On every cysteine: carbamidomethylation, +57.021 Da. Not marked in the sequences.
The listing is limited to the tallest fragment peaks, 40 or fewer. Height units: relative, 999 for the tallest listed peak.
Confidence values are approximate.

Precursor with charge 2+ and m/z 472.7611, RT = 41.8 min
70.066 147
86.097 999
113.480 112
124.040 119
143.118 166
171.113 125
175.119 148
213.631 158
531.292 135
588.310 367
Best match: LGSVGDQLR (prob. 99%)
PTMs: none; Calculated monoisotopic mass: 943.5087 Da; Precursor error: -1.1 ppm; Explained intensity: 78%; Cleavages seen: 4 of 8; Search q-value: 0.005; Neutral mass: 943.508 Da; Stretches of unproven order: L1-G2, S3-V4, D6-L8
Peak annotations: Imm-L/I 86.10 | a2+ 143.12 | b2+ 171.11 | y1+ 175.12 | y4+ 531.29 | y5+ 588.31

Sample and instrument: The sample material stems from Microbacterium sp. Conditions of this sample: strain: Viu2A. Protease: trypsin. Source instrument: Q Exactive HF.